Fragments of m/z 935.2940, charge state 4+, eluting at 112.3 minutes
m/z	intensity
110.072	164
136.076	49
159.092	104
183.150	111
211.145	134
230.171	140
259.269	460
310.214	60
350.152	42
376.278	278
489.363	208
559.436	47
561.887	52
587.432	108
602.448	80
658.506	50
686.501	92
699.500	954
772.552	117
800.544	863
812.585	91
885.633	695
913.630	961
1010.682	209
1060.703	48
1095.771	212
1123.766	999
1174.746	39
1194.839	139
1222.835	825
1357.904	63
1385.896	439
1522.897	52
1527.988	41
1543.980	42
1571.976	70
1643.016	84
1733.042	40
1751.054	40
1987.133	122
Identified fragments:
  376.278 y1 +K(tmt)
  489.363 y2 +I
  602.448 y3 +L
  699.500 y4 +P
  812.585 y5 +I
  1060.703 y7 +FT
  1174.746 y8 +N
  1751.054 y13
  587.432 b1 +(tmt)-K(tmt)
  686.501 b2 +V
  800.544 b3 +N
  913.630 b4 +I
  1010.682 b5 +P
  1123.766 b6 +L
  1222.835 b7 +V
  1385.896 b8 +Y
  1571.976 b9 +W
  1643.016 b10 +A
  1522.897 y11-H2O
  1733.042 y13-H2O
  559.436 a1
  658.506 a2
  772.552 a3
  885.633 a4
  1095.771 a6
  1194.839 a7
  1357.904 a8
  1543.980 a9
  183.150 internal IP-CO
  211.145 internal IP
  310.214 internal PLV
  350.152 internal YW
  110.072 Imm-H
  136.076 Imm-Y
  159.092 Imm-W
  230.171 cleaved tag
What it could be:
1. (tmt)-K(tmt)VNIPLVYWATEDPLHTQNFTIPLIK(tmt) 99%
Molecular formula: C169[13C]12H284N37[15N]3O44
Bond coverage: 18 of 25
From protein: Spore protein YkvP (ykvP, O31681)

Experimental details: Taxon: Bacillus subtilis PY79. Sample details: strain: PY79; material: mature spores; extract: high pH reversed-phase peptide fraction; fraction: 8. Protease for the digest: trypsin. Measured on Orbitrap Fusion.